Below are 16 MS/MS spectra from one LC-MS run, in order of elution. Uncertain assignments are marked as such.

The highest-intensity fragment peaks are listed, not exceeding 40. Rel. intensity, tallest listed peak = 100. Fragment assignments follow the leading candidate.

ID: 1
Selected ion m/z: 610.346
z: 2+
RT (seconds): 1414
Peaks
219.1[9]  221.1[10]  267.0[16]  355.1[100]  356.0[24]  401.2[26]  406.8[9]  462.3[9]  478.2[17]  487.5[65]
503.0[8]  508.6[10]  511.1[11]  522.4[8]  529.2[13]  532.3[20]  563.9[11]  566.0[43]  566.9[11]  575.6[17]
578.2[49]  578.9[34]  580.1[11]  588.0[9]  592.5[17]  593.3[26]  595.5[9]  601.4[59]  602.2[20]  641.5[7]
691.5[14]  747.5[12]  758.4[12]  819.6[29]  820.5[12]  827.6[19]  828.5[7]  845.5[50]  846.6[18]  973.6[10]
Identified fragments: 219.1 a2; 401.2 y4; 462.3 b4; 487.5 y9(2+); 508.6 b9(2+); 529.2 y5; 566.0 b10(2+); 601.4 p-18(2+); 691.5 b6; 758.4 y7; 819.6 b7; 820.5 b7 M+1; 845.5 y8; 846.6 y8 M+1; 973.6 y9
Proposed sequence: VFKSTQKPVDA [99%]
PTMs: none; Theoretical neutral mass: 1218.6608 Da; Matched intensity: 44%; Order taken from the database: V1-F2, T5-Q6, P8-V9

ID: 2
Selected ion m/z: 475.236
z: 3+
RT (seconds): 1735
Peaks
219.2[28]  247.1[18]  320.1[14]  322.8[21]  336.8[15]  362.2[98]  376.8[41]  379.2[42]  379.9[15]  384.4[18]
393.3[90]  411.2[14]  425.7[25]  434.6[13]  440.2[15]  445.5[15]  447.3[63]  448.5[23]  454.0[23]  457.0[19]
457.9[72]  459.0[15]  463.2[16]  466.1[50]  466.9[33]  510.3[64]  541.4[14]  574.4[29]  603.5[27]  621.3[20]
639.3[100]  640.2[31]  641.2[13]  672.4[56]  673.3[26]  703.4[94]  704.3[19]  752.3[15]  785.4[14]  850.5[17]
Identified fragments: 320.1 y5(2+); 336.8 b6(2+); 376.8 y6(2+); 384.4 b7-18(2+); 393.3 b7(2+); 457.9 b8(2+); 510.3 y4; 621.3 y5-18; 639.3 y5; 640.2 y5 M+1; 672.4 b6; 673.3 b6 M+1; 752.3 y6; 785.4 b7
Proposed sequence: ASRDELLESEM(ox)K [90%]
PTMs: oxidation on M11; Theoretical neutral mass: 1422.6661 Da; Matched intensity: 43%; Order taken from the database: A1-L6, S9-K12

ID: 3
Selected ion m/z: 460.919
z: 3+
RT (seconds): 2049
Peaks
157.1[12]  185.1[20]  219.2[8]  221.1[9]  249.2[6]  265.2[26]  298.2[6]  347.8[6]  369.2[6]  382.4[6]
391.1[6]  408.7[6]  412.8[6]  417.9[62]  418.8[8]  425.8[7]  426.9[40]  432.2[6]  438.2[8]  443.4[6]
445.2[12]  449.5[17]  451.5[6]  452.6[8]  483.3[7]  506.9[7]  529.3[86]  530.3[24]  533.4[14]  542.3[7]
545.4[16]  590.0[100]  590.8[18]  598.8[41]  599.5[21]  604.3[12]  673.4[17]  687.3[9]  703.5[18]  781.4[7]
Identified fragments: 157.1 a2 or y1-18; 185.1 b2; 265.2 y4(2+); 298.2 b3; 347.8 b7(2+); 369.2 b4; 382.4 b8-18(2+); 417.9 b9-18(2+); 426.9 b9(2+); 432.2 y3; 483.3 b5; 506.9 y9(2+); 529.3 y4; 530.3 y4 M+1; 533.4 y10-18(2+); 542.3 y10(2+); 590.0 y11-18(2+); 598.8 y11(2+); 687.3 y6; 781.4 b8
Proposed sequence: AIIANPNSAPEQR [99%]
PTMs: none; Theoretical neutral mass: 1379.7157 Da; Matched intensity: 70%; Order taken from the database: A1-I2, P6-N7, E11-R13

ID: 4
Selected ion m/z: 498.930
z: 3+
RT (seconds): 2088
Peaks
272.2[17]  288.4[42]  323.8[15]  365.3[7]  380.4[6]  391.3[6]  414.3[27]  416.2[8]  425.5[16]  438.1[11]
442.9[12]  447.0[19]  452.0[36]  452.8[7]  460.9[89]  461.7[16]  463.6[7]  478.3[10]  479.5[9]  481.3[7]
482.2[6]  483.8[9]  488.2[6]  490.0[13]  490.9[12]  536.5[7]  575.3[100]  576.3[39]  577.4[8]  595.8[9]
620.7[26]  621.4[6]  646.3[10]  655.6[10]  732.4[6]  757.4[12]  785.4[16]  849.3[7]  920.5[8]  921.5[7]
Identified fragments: 288.4 y5(2+); 323.8 y6(2+); 380.4 y7(2+); 391.3 y3; 425.5 b7(2+); 452.0 b8-18(2+); 460.9 b8(2+); 478.3 y4; 536.5 b4; 575.3 y5; 576.3 y5 M+1; 646.3 y6; 849.3 b7; 920.5 b8
Proposed sequence: YRESLSIAPSSER [99%]
PTMs: none; Theoretical neutral mass: 1493.7474 Da; Matched intensity: 57%; Order taken from the database: Y1-S4, L5-S6, S11-R13

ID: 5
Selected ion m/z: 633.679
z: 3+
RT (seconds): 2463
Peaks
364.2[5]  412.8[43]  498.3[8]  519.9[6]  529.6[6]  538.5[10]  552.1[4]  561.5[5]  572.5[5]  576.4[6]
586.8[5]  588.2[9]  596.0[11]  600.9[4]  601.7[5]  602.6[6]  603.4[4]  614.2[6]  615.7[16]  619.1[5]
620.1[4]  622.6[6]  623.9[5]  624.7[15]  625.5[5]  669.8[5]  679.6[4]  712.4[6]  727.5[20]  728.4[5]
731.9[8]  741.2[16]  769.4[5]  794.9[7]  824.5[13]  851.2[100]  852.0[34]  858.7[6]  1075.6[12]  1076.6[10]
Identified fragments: 364.2 y7(2+); 412.8 y8(2+); 498.3 y4-18; 538.5 b10(2+); 586.8 b11(2+); 727.5 y7; 728.4 y7 M+1; 731.9 y14-18(2+); 741.2 y14(2+); 824.5 y8; 851.2 y16(2+); 1075.6 b10; 1076.6 b10 M+1
Proposed sequence: VVGYTKDTPNPPGGEIVR [90%]
PTMs: none; Theoretical neutral mass: 1897.9898 Da; Matched intensity: 56%; Order taken from the database: G3-Y4, T5-N10, P12-R18

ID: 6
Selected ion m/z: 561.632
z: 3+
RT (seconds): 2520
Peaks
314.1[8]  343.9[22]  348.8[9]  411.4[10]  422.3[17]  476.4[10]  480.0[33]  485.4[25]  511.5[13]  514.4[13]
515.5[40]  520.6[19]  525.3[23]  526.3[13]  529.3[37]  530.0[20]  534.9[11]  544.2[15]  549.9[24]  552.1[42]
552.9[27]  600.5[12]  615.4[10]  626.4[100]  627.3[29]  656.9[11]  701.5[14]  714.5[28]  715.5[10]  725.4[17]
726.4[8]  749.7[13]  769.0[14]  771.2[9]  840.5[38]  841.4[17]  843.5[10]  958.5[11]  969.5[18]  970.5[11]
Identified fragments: 348.8 b7-18(2+); 411.4 y3; 422.3 b8(2+); 476.4 y8-18(2+); 480.0 b9(2+); 485.4 y8(2+); 514.4 b5; 525.3 y4; 529.3 b10(2+); 534.9 y9(2+); 615.4 b6; 626.4 y5; 627.3 y5 M+1; 714.5 b7; 715.5 b7 M+1; 725.4 y6; 726.4 y6 M+1; 749.7 y13(2+); 769.0 b14(2+); 840.5 y7; 841.4 y7 M+1; 843.5 b8; 958.5 b9; 969.5 y8; 970.5 y8 M+1
Proposed sequence: ANKLSTVEDVTNYTK [99%]
PTMs: none; Theoretical neutral mass: 1681.8523 Da; Matched intensity: 64%; Order taken from the database: A1-N2, K3-S5, Y13-T14

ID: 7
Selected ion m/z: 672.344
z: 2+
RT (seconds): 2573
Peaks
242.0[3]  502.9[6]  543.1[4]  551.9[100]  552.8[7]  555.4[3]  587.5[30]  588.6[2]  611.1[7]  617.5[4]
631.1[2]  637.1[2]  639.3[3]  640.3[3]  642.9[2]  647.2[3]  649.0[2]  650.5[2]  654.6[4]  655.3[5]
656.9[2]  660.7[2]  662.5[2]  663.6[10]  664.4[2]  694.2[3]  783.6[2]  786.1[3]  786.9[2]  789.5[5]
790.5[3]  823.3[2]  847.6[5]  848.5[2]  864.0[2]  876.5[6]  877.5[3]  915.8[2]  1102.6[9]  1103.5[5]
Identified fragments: 242.0 b3; 551.9 y11(2+); 555.4 b6; 587.5 y12(2+); 663.6 p-18(2+); 789.5 y8; 790.5 y8 M+1; 876.5 y9; 877.5 y9 M+1; 1102.6 y11; 1103.5 y11 M+1
Proposed sequence: GIAPESPLC(cam)AGGSK [90%]
PTMs: carbamidomethylation on C9; Theoretical neutral mass: 1342.6551 Da; Matched intensity: 67%; Order taken from the database: G1-I2, P4-E5, P7-K14

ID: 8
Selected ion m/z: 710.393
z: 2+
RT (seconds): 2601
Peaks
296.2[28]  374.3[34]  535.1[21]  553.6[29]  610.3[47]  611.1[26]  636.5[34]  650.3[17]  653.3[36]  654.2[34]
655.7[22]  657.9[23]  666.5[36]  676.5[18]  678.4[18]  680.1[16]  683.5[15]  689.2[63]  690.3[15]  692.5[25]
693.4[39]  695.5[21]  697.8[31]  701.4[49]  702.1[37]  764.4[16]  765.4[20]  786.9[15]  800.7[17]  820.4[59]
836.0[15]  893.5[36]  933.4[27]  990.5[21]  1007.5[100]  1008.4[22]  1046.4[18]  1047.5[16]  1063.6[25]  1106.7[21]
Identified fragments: 374.3 y3; 610.3 y10(2+); 636.5 y5; 701.4 p-18(2+); 764.4 y6; 893.5 y7; 990.5 y8-17; 1007.5 y8; 1008.4 y8 M+1; 1106.7 y9
Proposed sequence: LSLVNEQFDKAR [99%]
PTMs: none; Theoretical neutral mass: 1418.7518 Da; Matched intensity: 33%; Order taken from the database: L1-S2, F8-D9, K10-R12

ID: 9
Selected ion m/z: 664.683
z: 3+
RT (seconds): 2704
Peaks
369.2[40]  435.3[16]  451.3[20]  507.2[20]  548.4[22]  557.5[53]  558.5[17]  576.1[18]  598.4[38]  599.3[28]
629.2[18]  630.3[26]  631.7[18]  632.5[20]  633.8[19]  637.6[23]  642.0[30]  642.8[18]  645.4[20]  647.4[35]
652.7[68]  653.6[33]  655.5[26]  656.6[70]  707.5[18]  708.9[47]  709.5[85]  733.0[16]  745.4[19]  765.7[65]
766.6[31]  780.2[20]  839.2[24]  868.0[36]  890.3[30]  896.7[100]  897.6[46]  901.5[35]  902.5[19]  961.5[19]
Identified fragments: 451.3 y7(2+); 576.1 b5 or y9(2+); 598.4 y15(3+); 647.4 b6; 708.9 y12(2+); 765.7 y13(2+); 839.2 y14(2+); 896.7 y15(2+); 901.5 y7; 902.5 y7 M+1
Proposed sequence: VTDFIAGHLHPEYLHSR [90%]
PTMs: none; Theoretical neutral mass: 1991.0013 Da; Matched intensity: 31%; Order taken from the database: V1-T2, G7-H10, P11-R17

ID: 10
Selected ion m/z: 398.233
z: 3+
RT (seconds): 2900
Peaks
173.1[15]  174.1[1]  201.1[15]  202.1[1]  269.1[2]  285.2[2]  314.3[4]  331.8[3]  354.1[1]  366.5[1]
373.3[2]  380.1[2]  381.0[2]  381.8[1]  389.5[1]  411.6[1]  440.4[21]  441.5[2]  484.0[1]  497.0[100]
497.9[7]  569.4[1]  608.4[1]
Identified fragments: 173.1 a2; 201.1 b2; 314.3 b3; 331.8 y9(3+); 380.1 b8-18(2+); 440.4 y8(2+); 497.0 y9(2+)
Proposed sequence: SLIGDSGFLKR [90%]
PTMs: none; Theoretical neutral mass: 1191.6612 Da; Matched intensity: 85%; Order taken from the database: S1-L2, G4-R11

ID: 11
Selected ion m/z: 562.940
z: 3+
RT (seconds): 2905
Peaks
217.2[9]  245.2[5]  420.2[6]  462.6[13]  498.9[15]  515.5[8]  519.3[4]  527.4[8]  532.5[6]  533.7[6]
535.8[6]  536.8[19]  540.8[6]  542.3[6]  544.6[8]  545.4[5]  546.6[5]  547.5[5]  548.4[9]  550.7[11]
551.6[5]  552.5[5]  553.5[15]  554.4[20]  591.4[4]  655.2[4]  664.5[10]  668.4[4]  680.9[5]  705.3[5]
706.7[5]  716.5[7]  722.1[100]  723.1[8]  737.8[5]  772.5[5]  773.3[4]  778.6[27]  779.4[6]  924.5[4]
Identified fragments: 217.2 a2; 245.2 b2; 664.5 y11(2+); 716.5 b6; 722.1 y12(2+); 778.6 y13(2+)
Proposed sequence: MLDENLDQHIEMAK [90%]
PTMs: none; Theoretical neutral mass: 1685.7753 Da; Matched intensity: 39%; Order taken from the database: E4-L6, D7-K14

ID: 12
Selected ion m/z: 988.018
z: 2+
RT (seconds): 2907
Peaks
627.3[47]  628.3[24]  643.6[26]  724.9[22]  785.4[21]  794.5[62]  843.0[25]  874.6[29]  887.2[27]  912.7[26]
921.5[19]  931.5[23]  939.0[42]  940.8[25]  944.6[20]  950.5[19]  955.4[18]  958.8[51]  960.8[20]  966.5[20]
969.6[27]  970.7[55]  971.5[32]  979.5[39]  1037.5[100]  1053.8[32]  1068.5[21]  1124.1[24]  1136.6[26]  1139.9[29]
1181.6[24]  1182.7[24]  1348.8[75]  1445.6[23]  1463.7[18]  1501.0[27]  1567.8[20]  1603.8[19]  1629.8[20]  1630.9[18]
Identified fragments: 627.3 b6; 628.3 b6 M+1; 794.5 y7; 921.5 b9-17; 1037.5 y9; 1136.6 y10; 1181.6 b11; 1348.8 y12; 1463.7 y13; 1501.0 b14; 1629.8 b15; 1630.9 b15 M+1
Proposed sequence: ANAVRDVLVNEYGVEGNR [90%]
PTMs: none; Theoretical neutral mass: 1973.9919 Da; Matched intensity: 38%; Order taken from the database: A1-R5, V7-L8, N10-E11, Y12-V14, G16-R18

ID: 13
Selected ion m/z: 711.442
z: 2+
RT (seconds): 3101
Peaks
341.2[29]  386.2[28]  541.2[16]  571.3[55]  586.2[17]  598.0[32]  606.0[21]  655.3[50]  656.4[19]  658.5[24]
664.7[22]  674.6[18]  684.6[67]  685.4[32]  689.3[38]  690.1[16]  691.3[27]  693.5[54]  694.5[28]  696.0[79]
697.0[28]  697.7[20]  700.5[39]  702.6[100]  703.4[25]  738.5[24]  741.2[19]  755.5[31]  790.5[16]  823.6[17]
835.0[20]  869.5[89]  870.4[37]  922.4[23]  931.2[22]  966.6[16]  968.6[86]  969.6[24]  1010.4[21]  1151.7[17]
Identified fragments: 341.2 b3; 386.2 y3; 571.3 y5; 598.0 y11(2+); 655.3 y12(2+); 684.6 y6; 685.4 y6 M+1; 702.6 p-18(2+); 738.5 b7; 755.5 y7; 869.5 y8; 870.4 y8 M+1; 968.6 y9; 969.6 y9 M+1
Proposed sequence: LNLLVNALGKNPR [99%]
PTMs: none; Theoretical neutral mass: 1420.8514 Da; Matched intensity: 51%; Order taken from the database: G9-K10, N11-R13

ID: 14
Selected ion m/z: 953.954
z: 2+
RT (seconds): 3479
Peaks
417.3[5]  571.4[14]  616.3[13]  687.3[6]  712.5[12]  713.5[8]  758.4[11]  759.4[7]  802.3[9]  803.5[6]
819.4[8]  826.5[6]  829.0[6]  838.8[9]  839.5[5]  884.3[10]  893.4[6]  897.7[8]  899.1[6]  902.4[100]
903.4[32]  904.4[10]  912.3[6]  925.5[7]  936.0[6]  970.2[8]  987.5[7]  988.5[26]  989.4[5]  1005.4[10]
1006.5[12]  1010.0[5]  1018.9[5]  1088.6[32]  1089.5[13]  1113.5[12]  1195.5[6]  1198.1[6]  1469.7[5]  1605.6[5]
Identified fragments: 571.4 y5; 802.3 b8-17; 819.4 b8; 902.4 y8; 903.4 y8 M+1; 987.5 b9-18; 988.5 b9-17; 989.4 b9-17 M+1; 1005.4 b9; 1088.6 y9; 1089.5 y9 M+1
Proposed sequence: AYDNGQGLWPSM(ox)PVAER [60%]

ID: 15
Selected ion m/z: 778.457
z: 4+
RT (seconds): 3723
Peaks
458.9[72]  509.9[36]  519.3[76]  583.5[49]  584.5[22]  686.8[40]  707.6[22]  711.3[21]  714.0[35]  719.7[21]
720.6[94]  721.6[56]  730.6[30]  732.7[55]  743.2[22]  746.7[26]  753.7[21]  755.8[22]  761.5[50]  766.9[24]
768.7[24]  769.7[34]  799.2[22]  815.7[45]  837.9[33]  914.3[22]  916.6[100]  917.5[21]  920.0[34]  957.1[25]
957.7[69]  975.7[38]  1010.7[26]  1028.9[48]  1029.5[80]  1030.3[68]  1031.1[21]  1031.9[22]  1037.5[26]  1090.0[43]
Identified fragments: 458.9 y8(2+); 583.5 y5; 584.5 y5 M+1; 686.8 y18(3+); 719.7 y19(3+); 720.6 y6; 721.6 y6 M+1; 732.7 b20(3+) or b14-18(2+); 815.7 y14(2+); 916.6 y8; 917.5 y8 M+1; 920.0 b17(2+); 1029.5 y18(2+); 1037.5 b10-17
Proposed sequence: QILEASGQKVPDSKPIFEINPVHPLILK [90%]
PTMs: none; Theoretical neutral mass: 3109.7540 Da; Matched intensity: 45%; Order taken from the database: Q1-K9, P11-K14, P15-F17, E18-N20, P21-V22, P24-K28

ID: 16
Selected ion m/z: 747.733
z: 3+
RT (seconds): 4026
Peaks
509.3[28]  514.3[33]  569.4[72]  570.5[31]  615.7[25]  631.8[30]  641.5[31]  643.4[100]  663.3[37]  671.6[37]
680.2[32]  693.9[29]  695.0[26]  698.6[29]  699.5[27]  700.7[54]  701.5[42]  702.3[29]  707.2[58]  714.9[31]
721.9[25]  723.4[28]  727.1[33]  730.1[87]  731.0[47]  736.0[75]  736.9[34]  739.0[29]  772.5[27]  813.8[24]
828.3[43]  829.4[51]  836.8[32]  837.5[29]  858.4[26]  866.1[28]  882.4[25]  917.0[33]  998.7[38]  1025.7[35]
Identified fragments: 569.4 y5; 570.5 y5 M+1; 663.3 b13(2+); 680.2 y12(2+); 700.7 y6; 707.2 b14(2+); 730.1 y13(2+); 829.4 y7; 836.8 b16(2+); 882.4 b9; 998.7 y18(2+) or b19(2+)
Proposed sequence: SSASLSHLVLDTNSEMPLIAR [90%]
PTMs: none; Theoretical neutral mass: 2240.1471 Da; Matched intensity: 34%; Order taken from the database: S1-L8, L10-N13, P17-R21

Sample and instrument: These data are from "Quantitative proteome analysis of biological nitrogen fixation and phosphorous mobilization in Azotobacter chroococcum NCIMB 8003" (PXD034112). Label-free quantitative proteomics of the free-living diazotroph Azotobacter chroococcum grown under nitrogen-fixing (diazotrophic) and/or phosphorus-mobilizing conditions. Cells were sampled at matched growth and consumption rates to compare proteome changes between conditions. The dataset was later reanalysed to test how statistical methods affect functional enrichment. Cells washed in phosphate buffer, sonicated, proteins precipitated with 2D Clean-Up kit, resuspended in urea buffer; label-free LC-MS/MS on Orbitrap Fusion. Sample details: organism: Azotobacter chroococcum; strain: NCIMB 8003; material: cells. Proteins were cut into peptides with trypsin. Peptides were fragmented with CID and the spectra were recorded on Orbitrap Fusion. Fragment m/z values are accurate only to about 0.5.